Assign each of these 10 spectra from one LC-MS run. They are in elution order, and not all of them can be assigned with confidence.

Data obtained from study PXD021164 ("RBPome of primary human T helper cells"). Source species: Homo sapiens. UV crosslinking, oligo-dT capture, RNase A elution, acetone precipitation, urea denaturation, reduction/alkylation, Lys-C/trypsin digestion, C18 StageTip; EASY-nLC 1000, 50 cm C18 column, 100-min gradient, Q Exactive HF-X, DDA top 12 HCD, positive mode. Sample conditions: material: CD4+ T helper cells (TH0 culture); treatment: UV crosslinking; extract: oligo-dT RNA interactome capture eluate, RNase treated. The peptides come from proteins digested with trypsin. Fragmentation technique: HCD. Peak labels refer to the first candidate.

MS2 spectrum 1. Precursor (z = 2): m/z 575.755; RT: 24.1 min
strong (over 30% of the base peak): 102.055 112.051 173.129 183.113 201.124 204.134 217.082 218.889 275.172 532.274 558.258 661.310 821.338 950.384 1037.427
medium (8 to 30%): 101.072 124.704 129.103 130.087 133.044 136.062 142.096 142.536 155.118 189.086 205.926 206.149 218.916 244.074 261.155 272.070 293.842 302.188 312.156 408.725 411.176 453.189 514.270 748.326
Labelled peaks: no assignments
Sequence: not identified

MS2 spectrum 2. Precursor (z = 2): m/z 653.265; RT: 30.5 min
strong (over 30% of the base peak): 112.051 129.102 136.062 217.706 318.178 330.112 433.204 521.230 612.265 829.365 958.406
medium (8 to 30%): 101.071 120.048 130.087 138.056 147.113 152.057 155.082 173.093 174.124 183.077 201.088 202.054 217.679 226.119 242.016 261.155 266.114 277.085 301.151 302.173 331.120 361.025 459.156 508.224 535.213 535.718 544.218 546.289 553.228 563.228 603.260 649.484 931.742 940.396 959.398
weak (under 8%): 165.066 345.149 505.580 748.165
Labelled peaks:
129.102: y1-H2O
130.087: y1-NH3
147.113: y1
173.093: a2
183.077: b2-H2O
201.088: b2
261.155: y2
277.085: internal M(+15.99)E
301.151: y3-NH3
318.178: y3
330.112: b3-H2O
433.204: y4
459.156: b4-H2O
521.230: y10-CH4SO^2
544.218: y10-H2O^2
546.289: y5
553.228: y10^2
829.365: y8
940.396: y9-H2O
958.406: y9
Sequence: EAM(+15.99)ED(-18.01)GEIDGNK
Match probability: 0.70
Other candidates: EAM(+15.99)EDGE(-18.01)IDGNK, probability 0.20
The peaks do not settle the modification site.

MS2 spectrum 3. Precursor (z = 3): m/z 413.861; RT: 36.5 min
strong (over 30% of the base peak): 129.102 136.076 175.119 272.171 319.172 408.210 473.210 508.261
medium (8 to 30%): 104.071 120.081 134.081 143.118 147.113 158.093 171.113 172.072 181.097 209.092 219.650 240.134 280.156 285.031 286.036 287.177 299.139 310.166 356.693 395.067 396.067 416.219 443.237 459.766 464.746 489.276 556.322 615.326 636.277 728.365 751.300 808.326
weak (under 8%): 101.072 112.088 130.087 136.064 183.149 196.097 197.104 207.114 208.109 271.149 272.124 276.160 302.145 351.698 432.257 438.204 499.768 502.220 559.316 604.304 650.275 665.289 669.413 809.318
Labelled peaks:
112.088: Imm-R-NH3
136.076: Imm-Y
158.093: y1-NH3
175.119: y1
197.104: b2-NH3
302.145: y3-NH3
319.172: y3
432.257: y4
473.210: b4
489.276: y5
604.304: y6
636.277: b5
751.300: b6
808.326: b7
Sequence: GRSD(+57.02)YDGIGSR
Match probability: 0.45
Other candidates: (+57.02)-GRSDYDGIGSR, probability 0.20
The peaks do not settle the modification site.

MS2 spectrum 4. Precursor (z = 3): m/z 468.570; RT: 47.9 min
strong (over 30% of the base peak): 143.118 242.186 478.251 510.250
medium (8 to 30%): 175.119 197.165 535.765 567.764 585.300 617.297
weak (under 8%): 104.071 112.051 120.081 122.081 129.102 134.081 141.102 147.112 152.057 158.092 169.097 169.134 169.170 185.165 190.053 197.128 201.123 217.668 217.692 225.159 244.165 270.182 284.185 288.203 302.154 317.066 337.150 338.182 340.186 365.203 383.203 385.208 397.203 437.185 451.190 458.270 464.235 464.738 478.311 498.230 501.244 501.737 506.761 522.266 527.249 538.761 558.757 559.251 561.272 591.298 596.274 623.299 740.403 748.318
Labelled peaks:
143.118: a1
158.092: y1-NH3
175.119: y1
201.123: internal SL
242.186: a2
270.182: b2
288.203: y2
365.203: y6-CH4SO^2
383.203: internal PER
385.208: b3
397.203: y6^2
458.270: y4-CH4SO
478.251: y8-CH4SO^2
498.230: internal DPER
501.244: y8-H2O^2
501.737: y8-NH3^2
510.250: y8^2
522.266: y4
535.765: y9-CH4SO^2
558.757: b9^2
559.251: y9-NH3^2
567.764: y9^2
585.300: y10-CH4SO^2
617.297: y10^2
Sequence: (+57.02)-LVDPERDM(+15.99)SLR
Match probability: 0.90
Chemical formula: C57H98N18O21S

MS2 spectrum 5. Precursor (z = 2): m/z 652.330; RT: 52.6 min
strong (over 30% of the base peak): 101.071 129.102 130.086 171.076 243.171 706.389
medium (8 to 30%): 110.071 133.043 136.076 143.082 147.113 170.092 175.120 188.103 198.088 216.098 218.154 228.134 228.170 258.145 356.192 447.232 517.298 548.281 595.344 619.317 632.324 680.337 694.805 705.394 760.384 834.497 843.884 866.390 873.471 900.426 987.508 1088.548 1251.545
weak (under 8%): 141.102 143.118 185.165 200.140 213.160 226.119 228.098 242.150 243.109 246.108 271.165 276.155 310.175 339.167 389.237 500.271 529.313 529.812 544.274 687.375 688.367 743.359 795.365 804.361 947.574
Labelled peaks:
101.071: a1
129.102: y1-H2O
130.086: y1-NH3
147.113: y1
188.103: a2
198.088: b2-H2O
216.098: b2
258.145: y2-H2O
276.155: y2
356.192: internal NLQ
389.237: y3
500.271: y4-NH3
517.298: y4
544.274: b5
632.324: y5
743.359: y6-NH3
760.384: y6
873.471: y7
987.508: y8
1088.548: y9
Sequence: (+57.02)-ASTNLQDQLEK
Match probability: 0.70

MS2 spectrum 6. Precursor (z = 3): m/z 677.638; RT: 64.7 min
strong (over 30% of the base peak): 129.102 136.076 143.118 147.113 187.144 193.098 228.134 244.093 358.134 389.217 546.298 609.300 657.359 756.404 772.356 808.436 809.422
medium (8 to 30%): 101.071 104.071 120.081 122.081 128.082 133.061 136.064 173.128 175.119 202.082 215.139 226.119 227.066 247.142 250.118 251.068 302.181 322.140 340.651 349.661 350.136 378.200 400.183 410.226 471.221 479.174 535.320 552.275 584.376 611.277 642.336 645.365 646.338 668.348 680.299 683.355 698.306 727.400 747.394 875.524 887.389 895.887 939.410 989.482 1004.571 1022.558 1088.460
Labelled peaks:
101.071: Imm-Q
129.102: y1-H2O
136.076: Imm-Y
143.118: a1
147.113: y1
228.134: b2
244.093: internal GDA
389.217: y4
400.183: b4
471.221: b5
552.275: y5
609.300: y6
611.277: b7-H2O
698.306: b8-H2O
772.356: y7
887.389: y8
1088.460: y10
Sequence: (+57.02)-IGGDAGTSLNSNDYGYGGQK
Match probability: 0.65

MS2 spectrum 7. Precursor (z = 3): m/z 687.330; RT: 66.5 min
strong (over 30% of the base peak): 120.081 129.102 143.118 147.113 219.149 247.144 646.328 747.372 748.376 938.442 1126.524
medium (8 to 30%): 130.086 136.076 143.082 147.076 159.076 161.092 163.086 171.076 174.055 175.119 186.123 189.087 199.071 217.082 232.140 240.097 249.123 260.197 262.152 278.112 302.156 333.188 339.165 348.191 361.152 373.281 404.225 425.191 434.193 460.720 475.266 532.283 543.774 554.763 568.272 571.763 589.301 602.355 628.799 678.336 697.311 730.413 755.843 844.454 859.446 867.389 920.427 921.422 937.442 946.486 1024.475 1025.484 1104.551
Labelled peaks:
129.102: y1-H2O
130.086: y1-NH3
143.118: a1
147.113: y1
260.197: y2
373.281: y3
543.774: y10-H2O^2
568.272: b5
602.355: y5
697.311: b6
730.413: y6
859.446: y7
867.389: b8-H2O
946.486: y8
1104.551: y10
Sequence: (+57.02)-LPGQDESTAGTSEQNDILK
Match probability: 0.65
Other candidates: LPGQD(+57.02)ESTAGTSEQNDILK, probability 0.10
The peaks do not settle the modification site.

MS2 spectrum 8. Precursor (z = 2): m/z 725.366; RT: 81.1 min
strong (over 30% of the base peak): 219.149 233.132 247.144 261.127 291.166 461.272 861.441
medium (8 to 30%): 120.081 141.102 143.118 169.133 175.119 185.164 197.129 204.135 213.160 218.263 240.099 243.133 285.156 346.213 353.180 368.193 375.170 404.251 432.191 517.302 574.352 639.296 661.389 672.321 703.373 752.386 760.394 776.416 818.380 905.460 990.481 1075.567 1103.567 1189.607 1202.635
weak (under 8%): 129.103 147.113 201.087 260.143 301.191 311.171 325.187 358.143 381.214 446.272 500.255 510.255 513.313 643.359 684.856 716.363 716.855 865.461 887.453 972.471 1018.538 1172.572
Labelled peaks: no assignments
Sequence: none found

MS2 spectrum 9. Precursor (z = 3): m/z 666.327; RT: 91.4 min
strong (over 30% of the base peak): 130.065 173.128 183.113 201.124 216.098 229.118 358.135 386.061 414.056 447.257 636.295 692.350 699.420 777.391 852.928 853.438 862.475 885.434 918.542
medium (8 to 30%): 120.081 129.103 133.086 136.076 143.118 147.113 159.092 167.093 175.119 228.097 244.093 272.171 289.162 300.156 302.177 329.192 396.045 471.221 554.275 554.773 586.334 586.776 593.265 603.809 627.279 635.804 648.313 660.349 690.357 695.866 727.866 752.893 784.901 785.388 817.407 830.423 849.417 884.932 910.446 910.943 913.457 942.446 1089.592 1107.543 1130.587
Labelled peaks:
159.092: Imm-W
175.119: y1
201.124: a2
229.118: b2
289.162: y3
300.156: b3
554.275: internal IVH(+57.02)M(+15.99)
603.809: y11-CH4SO^2
635.804: y11^2
660.349: y12-CH4SO^2
692.350: y12^2
695.866: y13-CH4SO^2
727.866: y13^2
830.423: y8
849.417: y15^2
852.928: y16-CH4SO^2
884.932: y16^2
885.434: y16^2 isotope
910.446: y17-CH4SO^2
910.943: y17-CH4SO^2 isotope
942.446: y17^2
1107.543: y10-CH4SO
Sequence: LDAENAIVH(+57.02)M(+15.99)GGQWLGGR
Match probability: 0.70

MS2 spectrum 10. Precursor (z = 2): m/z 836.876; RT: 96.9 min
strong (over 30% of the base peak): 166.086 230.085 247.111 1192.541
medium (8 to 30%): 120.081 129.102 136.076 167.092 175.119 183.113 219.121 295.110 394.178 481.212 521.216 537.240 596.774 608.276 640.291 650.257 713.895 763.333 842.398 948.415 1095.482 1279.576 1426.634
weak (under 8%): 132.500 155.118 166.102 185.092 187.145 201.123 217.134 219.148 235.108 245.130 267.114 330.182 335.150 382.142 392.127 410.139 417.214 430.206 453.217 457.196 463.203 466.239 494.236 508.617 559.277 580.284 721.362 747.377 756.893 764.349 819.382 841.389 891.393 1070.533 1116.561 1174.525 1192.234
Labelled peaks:
120.081: Imm-F
175.119: y1
183.113: b2-CH4SO
185.092: internal SP
217.134: internal PF-CO
235.108: internal FS
245.130: internal PF
247.111: b2
267.114: internal M(+15.99)F-CO
295.110: internal M(+15.99)F
330.182: b3-CH4SO
335.150: y2
382.142: internal M(+15.99)FS
394.178: b3
417.214: b4-CH4SO
430.206: internal PFGQ
453.217: a4
463.203: b4-H2O
481.212: b4
521.216: y3
596.774: y9^2
640.291: y10^2
650.257: y4
763.333: y5
764.349: b7-H2O
891.393: y6
948.415: y7
1095.482: y8
1174.525: y9-H2O
1192.541: y9
1279.576: y10
1426.634: y11
Sequence: VM(+15.99)FSPFGQIEE(+57.02)C(+57.02)R
Match probability: 0.70